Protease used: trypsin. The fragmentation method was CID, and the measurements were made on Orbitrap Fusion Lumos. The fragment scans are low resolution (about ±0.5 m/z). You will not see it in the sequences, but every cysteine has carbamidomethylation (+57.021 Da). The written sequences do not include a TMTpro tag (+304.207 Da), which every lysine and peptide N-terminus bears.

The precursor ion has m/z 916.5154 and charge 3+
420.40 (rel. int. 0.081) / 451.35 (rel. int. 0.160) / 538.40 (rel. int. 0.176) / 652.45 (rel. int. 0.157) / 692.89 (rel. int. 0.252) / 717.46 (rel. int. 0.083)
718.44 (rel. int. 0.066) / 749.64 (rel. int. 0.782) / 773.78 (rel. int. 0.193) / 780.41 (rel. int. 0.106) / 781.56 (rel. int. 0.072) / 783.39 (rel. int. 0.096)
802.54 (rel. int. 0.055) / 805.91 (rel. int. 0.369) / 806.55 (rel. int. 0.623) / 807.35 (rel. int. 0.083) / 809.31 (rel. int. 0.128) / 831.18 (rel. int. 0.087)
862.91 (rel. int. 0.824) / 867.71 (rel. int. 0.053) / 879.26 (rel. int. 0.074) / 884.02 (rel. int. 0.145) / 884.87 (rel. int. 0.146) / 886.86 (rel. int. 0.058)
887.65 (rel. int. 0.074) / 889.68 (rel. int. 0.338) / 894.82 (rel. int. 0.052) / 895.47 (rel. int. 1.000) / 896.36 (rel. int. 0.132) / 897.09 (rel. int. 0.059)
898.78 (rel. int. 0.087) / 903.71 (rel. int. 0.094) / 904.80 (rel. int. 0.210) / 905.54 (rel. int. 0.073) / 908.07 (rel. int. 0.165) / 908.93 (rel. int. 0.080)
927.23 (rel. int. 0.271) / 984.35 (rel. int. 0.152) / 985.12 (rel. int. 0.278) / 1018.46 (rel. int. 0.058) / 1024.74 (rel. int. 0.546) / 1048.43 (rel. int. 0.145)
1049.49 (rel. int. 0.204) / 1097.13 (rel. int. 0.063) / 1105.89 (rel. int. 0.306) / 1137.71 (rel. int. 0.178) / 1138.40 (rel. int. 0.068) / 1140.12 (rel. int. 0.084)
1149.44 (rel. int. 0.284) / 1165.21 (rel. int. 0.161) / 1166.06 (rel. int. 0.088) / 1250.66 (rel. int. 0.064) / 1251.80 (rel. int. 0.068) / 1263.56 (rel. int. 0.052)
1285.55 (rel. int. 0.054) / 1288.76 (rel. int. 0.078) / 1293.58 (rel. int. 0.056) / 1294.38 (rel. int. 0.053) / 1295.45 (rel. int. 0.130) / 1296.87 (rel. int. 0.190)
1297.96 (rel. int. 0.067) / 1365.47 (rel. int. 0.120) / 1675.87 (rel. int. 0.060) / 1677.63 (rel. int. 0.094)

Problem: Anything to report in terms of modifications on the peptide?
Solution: Yes, list oxidation on M2.

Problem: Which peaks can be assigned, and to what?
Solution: 451.35 (y1) | 538.40 (y2) | 652.45 (y3) | 692.89 (b6^2+) | 749.64 (b7^2+) | 780.41 (y4) | 805.91 (b8^2+) | 862.91 (b9^2+) | 895.47 (y5) | 896.36 (y5 13C) | 927.23 (b10^2+) | 1024.74 (y6) | 1048.43 (b12^2+) | 1105.89 (b13^2+) | 1137.71 (y7) | 1140.12 (b14-H2O^2+) | 1149.44 (b14^2+) | 1250.66 (y8)

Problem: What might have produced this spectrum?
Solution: KM(ox)EEEILLLEDQNSK
Certainty: 0.99

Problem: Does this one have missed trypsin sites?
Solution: Uncut after K1; total 1.